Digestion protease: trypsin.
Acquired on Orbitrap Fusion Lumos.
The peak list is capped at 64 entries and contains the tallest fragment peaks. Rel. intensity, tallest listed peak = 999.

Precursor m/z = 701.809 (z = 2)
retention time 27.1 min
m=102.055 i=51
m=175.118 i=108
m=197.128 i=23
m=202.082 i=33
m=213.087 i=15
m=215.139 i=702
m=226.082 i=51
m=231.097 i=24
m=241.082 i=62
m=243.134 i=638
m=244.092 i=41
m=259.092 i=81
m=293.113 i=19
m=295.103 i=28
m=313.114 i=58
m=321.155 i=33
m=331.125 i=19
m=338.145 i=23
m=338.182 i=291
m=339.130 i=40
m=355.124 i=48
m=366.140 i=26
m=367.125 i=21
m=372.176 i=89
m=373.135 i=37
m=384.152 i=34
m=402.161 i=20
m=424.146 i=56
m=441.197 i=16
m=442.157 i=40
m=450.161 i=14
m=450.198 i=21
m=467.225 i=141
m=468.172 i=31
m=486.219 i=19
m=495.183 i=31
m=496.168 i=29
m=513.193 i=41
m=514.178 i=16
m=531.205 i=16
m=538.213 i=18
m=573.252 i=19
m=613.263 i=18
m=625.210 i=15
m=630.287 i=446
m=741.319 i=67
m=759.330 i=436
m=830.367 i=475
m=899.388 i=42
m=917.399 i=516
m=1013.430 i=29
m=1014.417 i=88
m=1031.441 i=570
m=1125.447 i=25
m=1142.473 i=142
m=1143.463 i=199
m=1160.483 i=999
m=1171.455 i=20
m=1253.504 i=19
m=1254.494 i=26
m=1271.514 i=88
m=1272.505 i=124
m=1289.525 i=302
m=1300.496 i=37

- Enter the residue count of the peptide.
  11 residues long.

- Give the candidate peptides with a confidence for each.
  IEENSAEYEYR
Match confidence: 99%

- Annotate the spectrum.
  [(1160.483, "y9"), (215.139, "a2"), (243.134, "b2"), (1031.441, "y8"), (917.399, "y7"), (830.367, "y6"), (630.287, "y4"), (759.330, "y5"), (1289.525, "y10"), (338.182, "y2"), (1143.463, "y9-NH3"), (1142.473, "y9-H2O"), (467.225, "y3"), (1272.505, "y10-NH3"), (175.118, "y1"), (372.176, "b3"), (1014.417, "y8-NH3"), (1271.514, "y10-H2O"), (259.092, "int(EE)"), (741.319, "y5-H2O"), (241.082, "int(EE-H2O)"), (313.114, "int(ENS-H2O)"), (226.082, "int(EN-H2O)"), (102.055, "imm. E"), (355.124, "int(EEN-H2O)"), (899.388, "y7-H2O"), (244.092, "int(EN)"), (373.135, "int(EEN)"), (202.082, "int(NS)"), (321.155, "y2-NH3"), (1013.430, "y8-H2O"), (231.097, "int(EE-CO)"), (450.198, "y3-NH3"), (402.161, "int(ENSA)"), (331.125, "int(ENS)"), (573.252, "b5"), (486.219, "b4"), (293.113, "int(EY)"), (613.263, "y4-NH3")]

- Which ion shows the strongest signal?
  m/z 1160.483: y9, the last 9 residues (ENSAEYEYR), charge 1+.

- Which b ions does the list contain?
  b2, b3, b4 and b5.